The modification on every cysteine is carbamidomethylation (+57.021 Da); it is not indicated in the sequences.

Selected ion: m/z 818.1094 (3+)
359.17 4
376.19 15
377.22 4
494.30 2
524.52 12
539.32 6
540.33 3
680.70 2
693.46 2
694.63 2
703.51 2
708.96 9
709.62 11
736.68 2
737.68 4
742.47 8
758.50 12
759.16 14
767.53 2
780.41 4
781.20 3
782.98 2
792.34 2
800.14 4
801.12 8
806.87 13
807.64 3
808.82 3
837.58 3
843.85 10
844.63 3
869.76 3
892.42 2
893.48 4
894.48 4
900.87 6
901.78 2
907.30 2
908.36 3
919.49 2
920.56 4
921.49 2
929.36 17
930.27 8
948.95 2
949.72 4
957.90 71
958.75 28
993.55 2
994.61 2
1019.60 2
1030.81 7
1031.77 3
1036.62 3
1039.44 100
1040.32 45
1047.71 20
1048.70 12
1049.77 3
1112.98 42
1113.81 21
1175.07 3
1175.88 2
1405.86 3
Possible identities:
1. NNFYGGNGIVGAQIPLGAGIALAHK - 99%
Calculated monoisotopic mass: 2451.3023 Da
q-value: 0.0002
Source protein: Pyruvate dehydrogenase E1 component subunit alpha (CHLRE_07g337650v5, A0A2K3DKC3)
Protein positions: 160-184
Protein's organism: Chlamydomonas reinhardtii
Marked peaks: 1039.44 y22^2, 957.90 y21^2 or b20^2, 1112.98 y23^2, 1047.71 y11, 929.36 y20^2, 376.19 b3, 524.52 y11^2, 758.50 y16^2, 1048.70 y11+i, 709.62 y7, 843.85 y18^2, 708.96 y15^2, 742.47 y23^3, 359.17 b3-NH3, 377.22 b3+i, 1405.86 b14, 837.58 y9, 1036.62 b10, 767.53 b7, 703.51 b14^2, 1019.60 b10-NH3, 680.70 y14^2, 919.49 b9-H2O

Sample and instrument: Derived from Chlamydomonas reinhardtii. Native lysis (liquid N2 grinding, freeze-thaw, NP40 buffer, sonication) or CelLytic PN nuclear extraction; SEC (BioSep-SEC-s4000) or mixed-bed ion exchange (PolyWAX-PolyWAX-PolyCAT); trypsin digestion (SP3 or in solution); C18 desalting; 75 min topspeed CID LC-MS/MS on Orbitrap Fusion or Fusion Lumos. Proteolysis was carried out with trypsin. The fragment scans are low resolution (about ±0.5 m/z).